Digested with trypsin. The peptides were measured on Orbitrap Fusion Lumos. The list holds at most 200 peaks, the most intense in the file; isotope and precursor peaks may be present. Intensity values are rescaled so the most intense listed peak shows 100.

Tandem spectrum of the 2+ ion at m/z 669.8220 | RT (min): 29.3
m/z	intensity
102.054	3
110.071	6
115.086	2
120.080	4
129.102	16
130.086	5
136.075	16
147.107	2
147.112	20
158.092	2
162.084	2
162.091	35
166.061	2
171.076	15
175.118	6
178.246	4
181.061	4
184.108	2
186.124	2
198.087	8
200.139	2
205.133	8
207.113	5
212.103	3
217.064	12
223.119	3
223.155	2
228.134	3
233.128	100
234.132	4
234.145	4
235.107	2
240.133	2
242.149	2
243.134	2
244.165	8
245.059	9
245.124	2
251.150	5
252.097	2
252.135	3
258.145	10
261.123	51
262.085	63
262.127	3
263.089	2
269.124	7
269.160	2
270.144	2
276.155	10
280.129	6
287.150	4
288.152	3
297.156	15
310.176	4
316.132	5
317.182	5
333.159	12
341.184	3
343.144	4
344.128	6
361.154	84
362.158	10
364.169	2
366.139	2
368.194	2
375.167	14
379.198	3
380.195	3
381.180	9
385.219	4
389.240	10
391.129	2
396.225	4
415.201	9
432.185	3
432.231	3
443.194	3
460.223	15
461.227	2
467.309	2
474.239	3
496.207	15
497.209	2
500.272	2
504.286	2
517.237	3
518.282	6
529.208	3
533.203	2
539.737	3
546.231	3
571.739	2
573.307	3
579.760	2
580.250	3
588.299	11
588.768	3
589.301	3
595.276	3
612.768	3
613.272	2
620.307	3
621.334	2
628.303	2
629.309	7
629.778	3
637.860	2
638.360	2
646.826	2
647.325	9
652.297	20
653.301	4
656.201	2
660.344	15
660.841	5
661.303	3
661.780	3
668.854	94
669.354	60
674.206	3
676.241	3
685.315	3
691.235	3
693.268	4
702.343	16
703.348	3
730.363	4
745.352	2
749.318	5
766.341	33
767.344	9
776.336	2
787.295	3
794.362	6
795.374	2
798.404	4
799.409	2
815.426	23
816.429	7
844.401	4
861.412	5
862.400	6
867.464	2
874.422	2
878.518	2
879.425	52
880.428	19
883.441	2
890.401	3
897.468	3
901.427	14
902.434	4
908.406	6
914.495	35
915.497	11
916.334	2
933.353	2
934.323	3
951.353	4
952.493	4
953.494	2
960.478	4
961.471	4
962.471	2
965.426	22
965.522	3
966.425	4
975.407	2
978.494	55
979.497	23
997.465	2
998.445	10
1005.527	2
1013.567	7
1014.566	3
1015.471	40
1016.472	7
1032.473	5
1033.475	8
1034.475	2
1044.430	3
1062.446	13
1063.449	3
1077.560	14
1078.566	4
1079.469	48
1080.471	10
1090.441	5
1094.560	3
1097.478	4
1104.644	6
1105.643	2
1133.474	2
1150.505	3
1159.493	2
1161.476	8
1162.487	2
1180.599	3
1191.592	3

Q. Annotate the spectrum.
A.
  361.154 b3
  262.085 b2
  978.494 y9
  879.425 y8
  914.495 y9-CH4SO
  766.341 y7
  815.426 y8-CH4SO
  979.497 y9 isotope
  147.112 y1
  652.297 y6
  880.428 y8 isotope
  702.343 y7-CH4SO
  129.102 y1-H2O
  496.207 y4
  460.223 b4
  297.156 b3-CH4SO
  1077.560 y10
  333.159 a3
  915.497 y9-CH4SO isotope
  588.299 y6-CH4SO
  362.158 b3 isotope
  767.344 y7 isotope
  381.180 y3
  245.059 b2-NH3
  198.087 b2-CH4SO
  1013.567 y10-CH4SO
  816.429 y8-CH4SO isotope
  344.128 b3-NH3
  862.400 y8-NH3
  130.086 y1-NH3
  861.412 y8-H2O
  749.318 y7-NH3
  317.182 y3-CH4SO
  1078.566 y10 isotope
  960.478 y9-H2O
  343.144 b3-H2O
  653.301 y6 isotope
  396.225 b4-CH4SO
  234.145 y2
  1014.566 y10-CH4SO isotope
  432.231 a4
  703.348 y7-CH4SO isotope
  595.276 y5
  573.307 b5
  443.194 b4-NH3
  589.301 y6-CH4SO isotope
  263.089 b2 isotope
  497.209 y4 isotope
  461.227 b4 isotope

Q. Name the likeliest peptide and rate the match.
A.
- M(ox)NVVLNGVDM(ox)SK - 0.99

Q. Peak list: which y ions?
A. y1, y2, y3, y4, y5, y6, y7, y8, y9 and y10.

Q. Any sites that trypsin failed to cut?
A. None.